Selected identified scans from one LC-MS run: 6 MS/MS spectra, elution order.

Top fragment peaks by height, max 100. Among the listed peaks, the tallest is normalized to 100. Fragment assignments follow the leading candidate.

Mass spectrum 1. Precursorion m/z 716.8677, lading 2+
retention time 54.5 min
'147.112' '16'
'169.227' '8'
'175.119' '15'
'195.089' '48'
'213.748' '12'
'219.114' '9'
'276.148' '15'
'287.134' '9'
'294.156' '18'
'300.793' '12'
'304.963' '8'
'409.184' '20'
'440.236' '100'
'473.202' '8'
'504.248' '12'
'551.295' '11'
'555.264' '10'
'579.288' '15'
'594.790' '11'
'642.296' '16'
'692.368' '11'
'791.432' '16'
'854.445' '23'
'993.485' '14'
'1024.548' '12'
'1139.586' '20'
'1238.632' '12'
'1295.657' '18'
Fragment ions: 175.119 = y1; 440.236 = y4; 555.264 = y5; 642.296 = y6; 854.445 = y8; 1024.548 = y10; 1139.586 = y11; 1238.632 = y12; 1295.657 = y13; 195.089 = b2; 294.156 = b3; 409.184 = b4; 579.288 = b6; 692.368 = b7; 791.432 = b8; 993.485 = b10; 276.148 = b3-H2O; 551.295 = a6
Candidate sequences: {"HGVDGILVSN(+0.98)HGAR": "very high, 99%"}

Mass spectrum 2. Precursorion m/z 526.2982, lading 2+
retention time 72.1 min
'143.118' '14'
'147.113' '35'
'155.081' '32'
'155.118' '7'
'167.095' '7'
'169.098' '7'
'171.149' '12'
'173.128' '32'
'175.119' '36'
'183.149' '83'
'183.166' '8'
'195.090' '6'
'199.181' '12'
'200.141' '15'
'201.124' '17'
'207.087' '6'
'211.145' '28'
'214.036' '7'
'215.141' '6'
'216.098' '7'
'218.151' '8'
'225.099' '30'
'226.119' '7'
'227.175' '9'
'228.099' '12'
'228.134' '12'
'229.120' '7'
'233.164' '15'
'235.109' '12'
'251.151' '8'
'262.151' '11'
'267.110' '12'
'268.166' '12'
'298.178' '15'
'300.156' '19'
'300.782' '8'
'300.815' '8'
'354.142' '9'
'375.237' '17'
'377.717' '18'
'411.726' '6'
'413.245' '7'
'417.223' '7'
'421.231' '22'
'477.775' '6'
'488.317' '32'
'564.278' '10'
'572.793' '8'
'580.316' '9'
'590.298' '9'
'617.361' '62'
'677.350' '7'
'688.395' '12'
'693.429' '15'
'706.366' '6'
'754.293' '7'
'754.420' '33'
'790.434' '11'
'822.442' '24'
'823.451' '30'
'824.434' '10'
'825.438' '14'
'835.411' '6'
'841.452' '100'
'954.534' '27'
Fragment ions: 175.119 = y1; 262.151 = y2; 375.237 = y3; 488.317 = y4; 617.361 = y5; 754.420 = y6; 377.717 = y6++; 841.452 = y7; 421.231 = y7++; 954.534 = y8; 477.775 = y8++; 211.145 = b2; 298.178 = b3; 564.278 = b5; 677.350 = b6; 790.434 = b7; 823.451 = y7-H2O; 824.434 = y7-NH3; 417.223 = b4-H2O; 183.149 = a2; 173.128 = internal-LS-CO; 199.181 = internal-II-CO; 201.124 = internal-LS; 207.087 = internal-SH-H2O; 225.099 = internal-SH; 227.175 = internal-II; 267.110 = internal-HE; 354.142 = internal-SHE
Candidate sequences: {"PLSHEIISR": "very high, 99%"}

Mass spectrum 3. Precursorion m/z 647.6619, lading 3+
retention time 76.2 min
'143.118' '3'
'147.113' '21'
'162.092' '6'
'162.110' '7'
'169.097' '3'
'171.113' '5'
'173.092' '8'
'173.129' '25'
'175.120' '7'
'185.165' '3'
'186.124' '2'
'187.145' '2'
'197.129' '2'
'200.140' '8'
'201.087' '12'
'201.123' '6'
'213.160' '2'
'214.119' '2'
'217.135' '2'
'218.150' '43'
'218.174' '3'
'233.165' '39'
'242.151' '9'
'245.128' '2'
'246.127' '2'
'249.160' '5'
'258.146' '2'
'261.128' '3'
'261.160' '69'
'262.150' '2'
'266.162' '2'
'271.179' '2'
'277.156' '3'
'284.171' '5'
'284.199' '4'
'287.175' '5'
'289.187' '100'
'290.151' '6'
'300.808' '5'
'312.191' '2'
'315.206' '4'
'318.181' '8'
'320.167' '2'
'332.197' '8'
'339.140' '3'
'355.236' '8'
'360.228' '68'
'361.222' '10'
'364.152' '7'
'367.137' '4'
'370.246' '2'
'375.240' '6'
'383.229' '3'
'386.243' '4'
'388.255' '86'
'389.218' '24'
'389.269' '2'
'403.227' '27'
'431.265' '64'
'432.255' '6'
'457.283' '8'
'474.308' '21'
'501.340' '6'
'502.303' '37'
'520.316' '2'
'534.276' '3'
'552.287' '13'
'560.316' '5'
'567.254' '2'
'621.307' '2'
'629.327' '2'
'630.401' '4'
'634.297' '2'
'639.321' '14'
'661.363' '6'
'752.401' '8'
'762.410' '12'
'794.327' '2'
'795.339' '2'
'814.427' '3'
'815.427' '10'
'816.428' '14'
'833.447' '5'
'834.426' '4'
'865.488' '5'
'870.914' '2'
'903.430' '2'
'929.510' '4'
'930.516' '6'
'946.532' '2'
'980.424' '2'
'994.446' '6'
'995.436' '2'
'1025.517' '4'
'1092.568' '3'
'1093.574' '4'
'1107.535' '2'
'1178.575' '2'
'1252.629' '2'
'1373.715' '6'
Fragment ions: 175.120 = y1; 262.150 = y2; 361.222 = y3; 432.255 = y4; 560.316 = y5; 661.363 = y6; 762.410 = y7; 833.447 = y8; 946.532 = y9; 1373.715 = y13; 201.123 = b2; 258.146 = b3; 567.254 = b6; 834.426 = b9; 994.446 = b10; 1107.535 = b11; 1178.575 = b12; 245.128 = y2-NH3; 815.427 = y8-H2O; 816.428 = y8-NH3; 929.510 = y9-NH3; 173.129 = a2; 930.516 = y9-NH3 iso1
Candidate sequences: {"SIGN(+0.98)GHPVAC(+57.02)LATTQAVSR isolated at M+1": "high, 90%"}

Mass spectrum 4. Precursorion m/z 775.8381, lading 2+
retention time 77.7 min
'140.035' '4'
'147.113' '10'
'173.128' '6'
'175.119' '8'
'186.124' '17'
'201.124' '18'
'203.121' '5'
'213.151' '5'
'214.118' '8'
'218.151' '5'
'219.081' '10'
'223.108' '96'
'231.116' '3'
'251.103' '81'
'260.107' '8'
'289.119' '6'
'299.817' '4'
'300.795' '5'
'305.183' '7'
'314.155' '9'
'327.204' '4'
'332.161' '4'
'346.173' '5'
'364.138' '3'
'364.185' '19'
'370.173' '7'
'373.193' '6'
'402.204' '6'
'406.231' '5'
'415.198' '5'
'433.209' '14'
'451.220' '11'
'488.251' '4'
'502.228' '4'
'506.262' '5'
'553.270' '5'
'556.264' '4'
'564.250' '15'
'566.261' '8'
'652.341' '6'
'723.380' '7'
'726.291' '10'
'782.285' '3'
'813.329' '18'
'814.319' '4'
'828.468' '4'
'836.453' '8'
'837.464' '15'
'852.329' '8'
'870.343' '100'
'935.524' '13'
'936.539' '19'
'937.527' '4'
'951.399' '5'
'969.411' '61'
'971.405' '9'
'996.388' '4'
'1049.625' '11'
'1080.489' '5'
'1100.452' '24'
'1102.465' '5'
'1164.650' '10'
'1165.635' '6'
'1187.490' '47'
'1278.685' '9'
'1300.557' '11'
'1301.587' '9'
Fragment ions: 147.113 = y1; 218.151 = y2; 305.183 = y3; 406.231 = y4; 566.261 = y5; 726.291 = y6; 813.329 = y7; 870.343 = y8; 969.411 = y9; 1100.452 = y10; 1187.490 = y11; 1300.557 = y12; 251.103 = b2; 364.185 = b3; 451.220 = b4; 201.124 = y2-NH3; 852.329 = y8-H2O; 951.399 = y9-H2O; 346.173 = b3-H2O; 433.209 = b4-H2O; 564.250 = b5-H2O; 223.108 = a2; 203.121 = internal-MV-CO; 219.081 = internal-SM; 231.116 = internal-MV; 314.155 = internal-LSM-H2O; 332.161 = internal-LSM
Candidate sequences: {"SYLSMVGSC(+57.02)C(+57.02)TSAK": "very high, 99%"}

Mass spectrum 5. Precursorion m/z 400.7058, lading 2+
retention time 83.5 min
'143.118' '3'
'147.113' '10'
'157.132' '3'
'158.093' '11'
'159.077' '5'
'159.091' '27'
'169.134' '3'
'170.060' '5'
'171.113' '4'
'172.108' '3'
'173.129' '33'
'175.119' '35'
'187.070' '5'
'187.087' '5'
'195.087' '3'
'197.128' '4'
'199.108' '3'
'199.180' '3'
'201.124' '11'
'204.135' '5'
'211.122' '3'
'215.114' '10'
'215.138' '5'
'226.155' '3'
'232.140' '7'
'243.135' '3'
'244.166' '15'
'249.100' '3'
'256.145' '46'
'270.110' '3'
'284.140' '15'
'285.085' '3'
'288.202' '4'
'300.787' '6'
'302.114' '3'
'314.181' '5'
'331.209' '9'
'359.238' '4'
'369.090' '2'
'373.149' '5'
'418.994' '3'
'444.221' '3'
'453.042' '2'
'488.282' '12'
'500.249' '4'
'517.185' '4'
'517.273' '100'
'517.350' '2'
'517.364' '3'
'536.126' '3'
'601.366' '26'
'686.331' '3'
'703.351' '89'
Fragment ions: 175.119 = y1; 232.140 = y2; 331.209 = y3; 517.273 = y5; 703.351 = y6; 284.140 = b2; 158.093 = y1-NH3; 215.114 = y2-NH3; 314.181 = y3-NH3; 500.249 = y5-NH3; 686.331 = y6-NH3; 256.145 = a2; 143.118 = internal-AV-CO; 159.077 = internal-DA-CO; 171.113 = internal-AV; 187.070 = internal-DA; 302.114 = internal-WD; 373.149 = internal-WDA; 159.091 = imm W
Candidate sequences: {"PWDAVGR": "very high, 98%"}

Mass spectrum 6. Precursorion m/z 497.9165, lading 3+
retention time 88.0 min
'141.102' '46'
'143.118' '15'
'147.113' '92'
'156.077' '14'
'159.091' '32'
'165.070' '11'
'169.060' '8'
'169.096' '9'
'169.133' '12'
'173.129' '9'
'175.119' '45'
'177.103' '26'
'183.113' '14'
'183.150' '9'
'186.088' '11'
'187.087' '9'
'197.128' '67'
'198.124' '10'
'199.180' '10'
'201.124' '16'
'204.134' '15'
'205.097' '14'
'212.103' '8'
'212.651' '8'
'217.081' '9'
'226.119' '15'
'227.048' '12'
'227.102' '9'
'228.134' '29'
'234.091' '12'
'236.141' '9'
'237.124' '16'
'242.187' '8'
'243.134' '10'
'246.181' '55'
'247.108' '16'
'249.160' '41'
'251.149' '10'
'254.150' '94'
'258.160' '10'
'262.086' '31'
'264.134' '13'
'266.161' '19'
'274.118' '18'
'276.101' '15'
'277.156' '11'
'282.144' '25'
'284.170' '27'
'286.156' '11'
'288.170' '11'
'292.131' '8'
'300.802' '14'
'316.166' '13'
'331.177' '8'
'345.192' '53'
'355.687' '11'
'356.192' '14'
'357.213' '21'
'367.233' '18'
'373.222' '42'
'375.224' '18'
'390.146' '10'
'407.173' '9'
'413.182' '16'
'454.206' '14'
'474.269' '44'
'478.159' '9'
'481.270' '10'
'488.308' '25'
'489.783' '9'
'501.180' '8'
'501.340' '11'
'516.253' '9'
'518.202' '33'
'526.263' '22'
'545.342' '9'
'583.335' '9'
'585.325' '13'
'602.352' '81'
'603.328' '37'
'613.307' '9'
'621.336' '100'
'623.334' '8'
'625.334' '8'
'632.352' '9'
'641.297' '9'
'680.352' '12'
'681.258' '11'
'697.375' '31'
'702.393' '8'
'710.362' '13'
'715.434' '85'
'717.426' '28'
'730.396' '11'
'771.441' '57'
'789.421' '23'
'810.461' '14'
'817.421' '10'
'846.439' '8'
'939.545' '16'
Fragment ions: 147.113 = y1; 284.170 = y2; 583.335 = y4; 697.375 = y5; 810.461 = y6; 276.101 = b2; 390.146 = b3; 518.202 = b4; 266.161 = y2-H2O; 680.352 = y5-NH3; 212.103 = b2-CH4SO; 454.206 = b4-CH4SO; 501.180 = b4-NH3; 159.091 = imm W
Candidate sequences: {"M(+15.99)QNQYLNWLHK isolated at M+1": "high, 90%"}

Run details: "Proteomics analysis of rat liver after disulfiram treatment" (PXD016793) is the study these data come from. The origin of the sample is Rattus norvegicus. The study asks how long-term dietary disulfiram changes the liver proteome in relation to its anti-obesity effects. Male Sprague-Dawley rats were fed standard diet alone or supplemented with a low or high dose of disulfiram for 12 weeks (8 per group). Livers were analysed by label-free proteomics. The sample was digested using trypsin. Spectra were acquired by HCD fragmentation; the instrument was Q Exactive.